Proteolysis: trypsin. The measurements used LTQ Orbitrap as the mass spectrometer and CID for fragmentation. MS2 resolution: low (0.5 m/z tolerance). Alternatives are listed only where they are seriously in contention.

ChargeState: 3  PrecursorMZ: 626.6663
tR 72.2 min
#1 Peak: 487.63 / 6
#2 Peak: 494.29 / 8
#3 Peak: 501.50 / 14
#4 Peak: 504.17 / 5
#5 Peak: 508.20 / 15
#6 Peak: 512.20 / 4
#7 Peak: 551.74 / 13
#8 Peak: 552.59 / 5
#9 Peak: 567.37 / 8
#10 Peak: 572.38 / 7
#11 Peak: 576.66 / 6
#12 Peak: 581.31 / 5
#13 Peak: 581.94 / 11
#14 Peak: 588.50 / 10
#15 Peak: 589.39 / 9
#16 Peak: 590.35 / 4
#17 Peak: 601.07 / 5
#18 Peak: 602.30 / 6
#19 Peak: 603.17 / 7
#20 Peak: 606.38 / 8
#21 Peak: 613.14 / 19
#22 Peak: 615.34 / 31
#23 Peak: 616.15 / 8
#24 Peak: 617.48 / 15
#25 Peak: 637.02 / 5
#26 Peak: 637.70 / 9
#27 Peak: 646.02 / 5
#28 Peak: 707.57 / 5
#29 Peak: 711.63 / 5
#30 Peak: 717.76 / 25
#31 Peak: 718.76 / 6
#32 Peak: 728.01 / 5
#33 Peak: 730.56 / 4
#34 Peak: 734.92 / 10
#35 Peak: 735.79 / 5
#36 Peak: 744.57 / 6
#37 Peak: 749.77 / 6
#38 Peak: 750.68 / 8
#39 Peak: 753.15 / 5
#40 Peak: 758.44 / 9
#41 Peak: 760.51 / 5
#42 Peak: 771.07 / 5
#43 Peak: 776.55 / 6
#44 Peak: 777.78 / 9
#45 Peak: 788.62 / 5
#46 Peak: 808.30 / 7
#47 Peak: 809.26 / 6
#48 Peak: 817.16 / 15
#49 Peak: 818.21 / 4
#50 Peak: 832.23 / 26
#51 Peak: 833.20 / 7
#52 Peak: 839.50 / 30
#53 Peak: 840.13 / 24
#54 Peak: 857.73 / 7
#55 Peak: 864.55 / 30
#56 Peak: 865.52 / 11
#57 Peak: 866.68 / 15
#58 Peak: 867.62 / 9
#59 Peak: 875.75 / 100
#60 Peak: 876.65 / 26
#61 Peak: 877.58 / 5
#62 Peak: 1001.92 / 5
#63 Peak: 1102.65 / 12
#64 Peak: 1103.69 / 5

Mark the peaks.
875.75 is y(16)++ | 864.55 is y(8) | 832.23 is y(15)++ | 508.20 is b(9)++ | 866.68 is b(16)++ or y(16)-H2O++ | 817.16 is b(15)++ | 501.50 is y(9)++ | 551.74 is y(10)++ | 1102.65 is y(10) | 865.52 is y(8) isotope | 588.50 is y(6) | 758.44 is y(14)++ or b(7)-H2O | 606.38 is b(5) | 776.55 is b(7) | 788.62 is b(14)++ | 646.02 is b(11)++ | 1103.69 is y(10) isotope

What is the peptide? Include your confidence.
KSFQDAVTHFETLAGVK, 0.99